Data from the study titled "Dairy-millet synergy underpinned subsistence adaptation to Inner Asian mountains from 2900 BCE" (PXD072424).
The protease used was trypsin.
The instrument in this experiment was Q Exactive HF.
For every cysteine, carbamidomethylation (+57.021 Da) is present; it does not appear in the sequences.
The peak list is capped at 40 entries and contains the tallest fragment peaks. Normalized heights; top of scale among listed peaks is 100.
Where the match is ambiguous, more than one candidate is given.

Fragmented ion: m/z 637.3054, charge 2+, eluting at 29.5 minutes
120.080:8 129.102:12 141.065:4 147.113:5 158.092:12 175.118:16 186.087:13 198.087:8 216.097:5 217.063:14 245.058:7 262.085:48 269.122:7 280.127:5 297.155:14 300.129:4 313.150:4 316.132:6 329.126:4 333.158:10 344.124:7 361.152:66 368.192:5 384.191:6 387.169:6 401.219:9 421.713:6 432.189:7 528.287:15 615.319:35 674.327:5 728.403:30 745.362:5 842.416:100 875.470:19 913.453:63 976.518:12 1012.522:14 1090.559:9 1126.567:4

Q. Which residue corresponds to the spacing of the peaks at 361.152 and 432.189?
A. The step is 71.037; alanine (A) has residue mass 71.037 and matches it.

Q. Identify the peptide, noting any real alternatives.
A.
1. M(+15.99)NVAPACLPER (0.99)

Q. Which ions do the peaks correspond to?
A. y1 at 175.118; y5 at 674.327; y6 at 745.362; y7 at 842.416; y7++ at 421.713; y8 at 913.453; y9 at 1012.522; y10 at 1126.567; b2 at 262.085; b3 at 361.152; b4 at 432.189; y1-NH3 at 158.092; b2-CH4SO at 198.087; b2-NH3 at 245.058; b3-CH4SO at 297.155; b3-NH3 at 344.124; b4-CH4SO at 368.192; a3 at 333.158; internal PAC at 329.126

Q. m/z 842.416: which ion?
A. Ion: y7. m/z: 842.416. Corresponds to the last 7 residues (PACLPER), charge 1+.

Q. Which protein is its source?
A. Coagulation factor X (F10, P00742), residues 336 to 346.